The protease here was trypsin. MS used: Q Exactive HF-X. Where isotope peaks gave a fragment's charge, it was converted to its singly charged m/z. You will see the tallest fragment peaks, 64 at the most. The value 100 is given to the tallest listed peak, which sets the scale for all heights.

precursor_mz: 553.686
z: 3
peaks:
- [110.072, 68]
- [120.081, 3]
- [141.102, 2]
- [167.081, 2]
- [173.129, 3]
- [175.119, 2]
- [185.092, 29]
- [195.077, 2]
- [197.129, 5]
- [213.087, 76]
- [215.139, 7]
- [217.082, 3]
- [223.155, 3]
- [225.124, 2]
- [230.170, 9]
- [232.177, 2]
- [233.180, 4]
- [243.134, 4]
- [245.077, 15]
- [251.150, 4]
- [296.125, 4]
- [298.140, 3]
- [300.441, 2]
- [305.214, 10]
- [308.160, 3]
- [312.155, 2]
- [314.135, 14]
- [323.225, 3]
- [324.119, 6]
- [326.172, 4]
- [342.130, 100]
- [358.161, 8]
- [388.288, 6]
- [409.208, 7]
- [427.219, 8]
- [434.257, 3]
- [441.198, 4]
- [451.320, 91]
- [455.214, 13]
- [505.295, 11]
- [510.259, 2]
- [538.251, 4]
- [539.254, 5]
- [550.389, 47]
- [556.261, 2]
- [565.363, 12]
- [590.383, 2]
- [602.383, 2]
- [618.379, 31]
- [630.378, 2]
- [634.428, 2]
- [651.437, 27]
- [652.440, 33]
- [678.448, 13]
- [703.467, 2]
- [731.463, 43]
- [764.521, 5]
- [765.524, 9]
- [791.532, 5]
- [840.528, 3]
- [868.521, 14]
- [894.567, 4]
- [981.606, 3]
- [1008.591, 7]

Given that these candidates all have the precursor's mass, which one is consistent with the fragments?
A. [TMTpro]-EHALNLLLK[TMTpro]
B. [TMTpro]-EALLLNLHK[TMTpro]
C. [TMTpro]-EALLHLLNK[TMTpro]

Candidate C. Ion types: b and y; matched: 2 for A, 5 for B and 10 for C.

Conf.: 99%
Fragment annotation: {"451.320": "y1", "110.072": "imm. H", "731.463": "b4", "618.379": "b3", "868.521": "b5", "678.448": "y3", "565.363": "y2", "505.295": "b2", "305.214": "intact tag", "791.532": "y4", "434.257": "b1", "840.528": "a5", "981.606": "b6", "703.467": "a4", "590.383": "a3"}